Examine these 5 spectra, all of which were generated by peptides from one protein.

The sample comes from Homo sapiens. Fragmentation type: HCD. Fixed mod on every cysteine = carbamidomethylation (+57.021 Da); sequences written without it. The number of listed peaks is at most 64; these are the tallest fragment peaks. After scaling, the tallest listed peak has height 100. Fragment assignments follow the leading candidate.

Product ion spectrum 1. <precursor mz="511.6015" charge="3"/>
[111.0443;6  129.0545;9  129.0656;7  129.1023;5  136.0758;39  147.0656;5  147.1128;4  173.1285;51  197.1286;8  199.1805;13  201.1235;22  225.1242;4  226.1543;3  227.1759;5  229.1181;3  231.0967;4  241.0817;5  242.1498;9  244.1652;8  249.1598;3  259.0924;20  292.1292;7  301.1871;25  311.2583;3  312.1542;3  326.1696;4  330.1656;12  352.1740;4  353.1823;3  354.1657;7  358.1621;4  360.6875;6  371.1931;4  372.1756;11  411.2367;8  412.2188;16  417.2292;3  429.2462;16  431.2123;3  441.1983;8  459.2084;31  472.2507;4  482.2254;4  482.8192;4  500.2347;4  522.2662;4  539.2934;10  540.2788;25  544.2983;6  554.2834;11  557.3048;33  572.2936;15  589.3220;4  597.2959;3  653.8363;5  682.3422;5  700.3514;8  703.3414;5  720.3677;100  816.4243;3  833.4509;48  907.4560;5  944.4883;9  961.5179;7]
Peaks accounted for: 147.1128 (y1), 244.1652 (y2), 301.1871 (y3), 429.2462 (y4), 557.3048 (y5), 720.3677 (y6), 360.6875 (y6++), 833.4509 (y7), 417.2292 (y7++), 961.5179 (y8), 201.1235 (b2), 330.1656 (b3), 459.2084 (b4), 572.2936 (b5), 700.3514 (b6), 129.1023 (y1-H2O), 226.1543 (y2-H2O), 411.2367 (y4-H2O), 412.2188 (y4-NH3), 540.2788 (y5-NH3), 703.3414 (y6-NH3), 352.1740 (y6-NH3++), 816.4243 (y7-NH3), 944.4883 (y8-NH3), 312.1542 (b3-H2O), 441.1983 (b4-H2O), 554.2834 (b5-H2O), 682.3422 (b6-H2O), 173.1285 (a2), 431.2123 (a4), 544.2983 (a5), 229.1181 (int(VE)), 231.0967 (int(EE-CO)), 241.0817 (int(EE-H2O)), 242.1498 (int(LQ)), 259.0924 (int(EE)), 292.1292 (int(YQ)), 353.1823 (int(ELQ-H2O)), 354.1657 (int(EEL-H2O)), 358.1621 (int(VEE)), 371.1931 (int(ELQ)), 372.1756 (int(EEL)), 500.2347 (int(EELQ)), 136.0758 (Y immonium)
Best candidate: TVEELQIYQQGPK
Match probability: 0.99

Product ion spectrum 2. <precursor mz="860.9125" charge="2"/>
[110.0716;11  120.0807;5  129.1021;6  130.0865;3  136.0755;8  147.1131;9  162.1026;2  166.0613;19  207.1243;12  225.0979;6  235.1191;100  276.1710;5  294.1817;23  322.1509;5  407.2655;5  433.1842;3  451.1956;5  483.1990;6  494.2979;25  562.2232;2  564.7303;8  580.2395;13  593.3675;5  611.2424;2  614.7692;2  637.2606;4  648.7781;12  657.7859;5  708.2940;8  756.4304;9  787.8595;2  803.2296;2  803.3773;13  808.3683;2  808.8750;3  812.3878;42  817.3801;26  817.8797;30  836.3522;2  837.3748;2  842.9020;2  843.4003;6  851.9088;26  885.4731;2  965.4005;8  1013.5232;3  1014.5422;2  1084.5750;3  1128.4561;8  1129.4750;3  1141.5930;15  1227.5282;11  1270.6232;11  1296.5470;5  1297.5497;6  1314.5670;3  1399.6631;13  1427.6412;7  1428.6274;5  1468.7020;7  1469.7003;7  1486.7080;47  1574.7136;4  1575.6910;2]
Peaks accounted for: 147.1131 (y1), 294.1817 (y2), 407.2655 (y3), 494.2979 (y4), 593.3675 (y5), 756.4304 (y6), 885.4731 (y7), 1013.5232 (y8), 1084.5750 (y9), 1141.5930 (y10), 1270.6232 (y11), 1399.6631 (y12), 1486.7080 (y13), 812.3878 (y14++), 235.1191 (b2), 322.1509 (b3), 451.1956 (b4), 580.2395 (b5), 637.2606 (b6), 708.2940 (b7), 836.3522 (b8), 965.4005 (b9), 483.1990 (b9++), 1128.4561 (b10), 564.7303 (b10++), 1227.5282 (b11), 1314.5670 (b12), 657.7859 (b12++), 1427.6412 (b13), 1574.7136 (b14), 787.8595 (b14++), 129.1021 (y1-H2O), 130.0865 (y1-NH3), 276.1710 (y2-H2O), 1468.7020 (y13-H2O), 1469.7003 (y13-NH3), 803.3773 (y14-H2O++), 433.1842 (b4-H2O), 562.2232 (b5-H2O), 1296.5470 (b12-H2O), 1297.5497 (b12-NH3), 648.7781 (b12-H2O++), 207.1243 (a2), 851.9088 (precursor-H2O++), 225.0979 (int(HS)), 110.0716 (H immonium), 120.0807 (F immonium), 136.0755 (Y immonium)
Best candidate: PHSEEGAQEYVSLFK
Match probability: 0.99

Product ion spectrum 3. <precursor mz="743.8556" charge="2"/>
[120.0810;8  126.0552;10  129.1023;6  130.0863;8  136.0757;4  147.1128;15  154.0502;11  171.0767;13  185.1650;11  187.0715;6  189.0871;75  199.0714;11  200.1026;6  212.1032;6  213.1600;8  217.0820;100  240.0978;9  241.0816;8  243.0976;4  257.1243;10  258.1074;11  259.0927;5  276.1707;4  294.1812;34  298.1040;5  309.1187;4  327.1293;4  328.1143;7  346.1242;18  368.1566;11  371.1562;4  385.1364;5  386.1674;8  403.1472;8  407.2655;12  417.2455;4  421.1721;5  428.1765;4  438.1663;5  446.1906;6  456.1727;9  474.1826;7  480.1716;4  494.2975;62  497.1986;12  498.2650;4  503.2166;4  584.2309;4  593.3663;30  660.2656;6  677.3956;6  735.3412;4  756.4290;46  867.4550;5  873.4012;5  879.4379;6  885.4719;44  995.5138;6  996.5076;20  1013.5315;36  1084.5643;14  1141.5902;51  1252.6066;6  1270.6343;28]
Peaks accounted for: 147.1128 (y1), 294.1812 (y2), 407.2655 (y3), 494.2975 (y4), 593.3663 (y5), 756.4290 (y6), 885.4719 (y7), 1013.5315 (y8), 1084.5643 (y9), 1141.5902 (y10), 1270.6343 (y11), 217.0820 (b2), 346.1242 (b3), 403.1472 (b4), 474.1826 (b5), 129.1023 (y1-H2O), 130.0863 (y1-NH3), 276.1707 (y2-H2O), 867.4550 (y7-H2O), 995.5138 (y8-H2O), 996.5076 (y8-NH3), 498.2650 (y8-H2O++), 199.0714 (b2-H2O), 328.1143 (b3-H2O), 385.1364 (b4-H2O), 456.1727 (b5-H2O), 584.2309 (b6-H2O), 189.0871 (a2), 446.1906 (a5), 735.3412 (precursor-NH3++), 187.0715 (int(EG)), 200.1026 (int(AQ)), 240.0978 (int(QE-H2O)), 241.0816 (int(EE-H2O)), 257.1243 (int(GAQ)), 258.1074 (int(QE)), 259.0927 (int(EE)), 386.1674 (int(EGAQ)), 421.1721 (int(QEY)), 120.0810 (F immonium), 136.0757 (Y immonium)
Best candidate: SEEGAQEYVSLFK
Match probability: 0.99

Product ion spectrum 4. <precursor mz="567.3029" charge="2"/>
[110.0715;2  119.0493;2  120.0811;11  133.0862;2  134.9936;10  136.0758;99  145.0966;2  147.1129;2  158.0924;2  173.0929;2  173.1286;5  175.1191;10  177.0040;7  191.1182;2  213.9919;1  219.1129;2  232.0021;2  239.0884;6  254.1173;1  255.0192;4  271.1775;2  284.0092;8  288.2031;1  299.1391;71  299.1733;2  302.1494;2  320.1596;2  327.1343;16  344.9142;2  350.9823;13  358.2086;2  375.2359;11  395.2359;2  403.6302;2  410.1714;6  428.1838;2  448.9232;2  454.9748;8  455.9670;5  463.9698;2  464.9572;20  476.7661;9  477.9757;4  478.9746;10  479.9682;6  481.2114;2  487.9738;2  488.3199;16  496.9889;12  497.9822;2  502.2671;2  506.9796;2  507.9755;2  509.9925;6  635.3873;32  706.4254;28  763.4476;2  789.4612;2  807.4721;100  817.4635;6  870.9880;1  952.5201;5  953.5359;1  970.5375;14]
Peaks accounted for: 175.1191 (y1), 288.2031 (y2), 375.2359 (y3), 488.3199 (y4), 635.3873 (y5), 706.4254 (y6), 807.4721 (y7), 970.5375 (y8), 327.1343 (b2), 428.1838 (b3), 158.0924 (y1-NH3), 271.1775 (y2-NH3), 358.2086 (y3-NH3), 789.4612 (y7-H2O), 395.2359 (y7-H2O++), 952.5201 (y8-H2O), 476.7661 (y8-H2O++), 410.1714 (b3-H2O), 481.2114 (b4-H2O), 299.1391 (a2), 145.0966 (int(TA-CO)), 173.0929 (int(TA)), 191.1182 (int(AF-CO)), 219.1129 (int(AF)), 302.1494 (int(TAF-H2O)), 320.1596 (int(TAF)), 120.0811 (F immonium), 136.0758 (Y immonium)
Best candidate: YYTAFLSIR
Match probability: 0.99

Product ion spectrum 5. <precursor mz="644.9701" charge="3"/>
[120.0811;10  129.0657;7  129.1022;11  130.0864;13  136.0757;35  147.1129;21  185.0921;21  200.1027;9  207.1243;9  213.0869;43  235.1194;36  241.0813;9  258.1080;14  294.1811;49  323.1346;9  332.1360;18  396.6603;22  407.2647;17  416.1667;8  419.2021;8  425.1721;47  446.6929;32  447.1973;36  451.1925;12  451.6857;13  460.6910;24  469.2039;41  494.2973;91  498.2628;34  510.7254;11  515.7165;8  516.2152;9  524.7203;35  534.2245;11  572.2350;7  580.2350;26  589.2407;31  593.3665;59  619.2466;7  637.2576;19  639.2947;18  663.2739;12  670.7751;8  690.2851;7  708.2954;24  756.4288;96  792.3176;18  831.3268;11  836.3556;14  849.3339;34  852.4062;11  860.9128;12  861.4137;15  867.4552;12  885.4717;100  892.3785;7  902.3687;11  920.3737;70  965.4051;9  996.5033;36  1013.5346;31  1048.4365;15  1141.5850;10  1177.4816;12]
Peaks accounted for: 147.1129 (y1), 294.1811 (y2), 407.2647 (y3), 494.2973 (y4), 593.3665 (y5), 756.4288 (y6), 885.4717 (y7), 1013.5346 (y8), 1141.5850 (y10), 860.9128 (y15++), 213.0869 (b2), 447.1973 (b4), 663.2739 (b6), 792.3176 (b7), 396.6603 (b7++), 849.3339 (b8), 425.1721 (b8++), 920.3737 (b9), 460.6910 (b9++), 1048.4365 (b10), 524.7203 (b10++), 1177.4816 (b11), 589.2407 (b11++), 670.7751 (b12++), 129.1022 (y1-H2O), 130.0864 (y1-NH3), 867.4552 (y7-H2O), 996.5033 (y8-NH3), 498.2628 (y8-H2O++), 852.4062 (y15-NH3++), 516.2152 (b5-H2O), 323.1346 (b6-H2O++), 831.3268 (b8-H2O), 416.1667 (b8-H2O++), 902.3687 (b9-H2O), 451.6857 (b9-H2O++), 515.7165 (b10-H2O++), 580.2350 (b11-H2O++), 185.0921 (a2), 419.2021 (a4), 892.3785 (a9), 639.2947 (precursor-NH3+++), 129.0657 (int(GA)), 200.1027 (int(AQ)), 207.1243 (int(PH-CO)), 235.1194 (int(PH)), 258.1080 (int(QE)), 451.1925 (int(PHSE)), 637.2576 (int(PHSEEG)), 120.0811 (F immonium), 136.0757 (Y immonium), 861.4137 (y15++ M+1)
Best candidate: PDPHSEEGAQEYVSLFK
Match probability: 0.99

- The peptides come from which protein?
  Nicolin-1 (NICN1, Q9BSH3).

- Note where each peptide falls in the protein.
  YYTAFLSIR (53-61), PDPHSEEGAQEYVSLFK (85-101), PHSEEGAQEYVSLFK (87-101), SEEGAQEYVSLFK (89-101), TVEELQIYQQGPK (129-141).

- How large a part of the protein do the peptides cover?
  Of 213 residues, they cover 39 (18%).